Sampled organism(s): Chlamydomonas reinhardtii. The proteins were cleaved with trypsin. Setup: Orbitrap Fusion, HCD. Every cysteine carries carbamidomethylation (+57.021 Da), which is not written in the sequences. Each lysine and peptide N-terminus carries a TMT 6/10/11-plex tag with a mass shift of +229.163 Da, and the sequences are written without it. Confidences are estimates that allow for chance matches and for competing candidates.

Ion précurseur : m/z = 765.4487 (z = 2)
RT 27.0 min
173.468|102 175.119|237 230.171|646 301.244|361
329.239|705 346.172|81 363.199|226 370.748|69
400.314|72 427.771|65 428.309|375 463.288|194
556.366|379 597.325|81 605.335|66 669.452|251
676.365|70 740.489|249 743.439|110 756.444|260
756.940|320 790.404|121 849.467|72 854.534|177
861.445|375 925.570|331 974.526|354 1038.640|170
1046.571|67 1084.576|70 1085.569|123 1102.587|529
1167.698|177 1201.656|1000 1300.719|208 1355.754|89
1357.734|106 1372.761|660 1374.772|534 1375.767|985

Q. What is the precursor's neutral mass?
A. 1528.883 Da, i.e. (m/z − 1.00728) × 2.

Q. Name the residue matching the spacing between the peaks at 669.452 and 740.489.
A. It works out to 71.037, which fits alanine (A) (residue mass 71.037).

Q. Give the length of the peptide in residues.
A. It has 12 residues.

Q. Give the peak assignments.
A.
175.12	y1+
363.20	y3+
676.37	y6+
790.40	y7+
861.45	y8+
974.53	y9+
1102.59	y10+
1201.66	y11+
329.24	b1+
428.31	b2+
556.37	b3+
669.45	b4+
740.49	b5+
854.53	b6+
925.57	b7+
1167.70	b9+
346.17	y3-NH3+
1084.58	y10-H2O+
1085.57	y10-NH3+
301.24	a1+
400.31	a2+
756.44	p-H2O++
756.94	p-NH3++
230.17	intact tag

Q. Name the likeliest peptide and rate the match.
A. VVQLANALETSR (confidence 0.99)

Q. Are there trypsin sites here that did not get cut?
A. No, none.

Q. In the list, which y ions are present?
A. y1, y3, y6, y7, y8, y9, y10 and y11.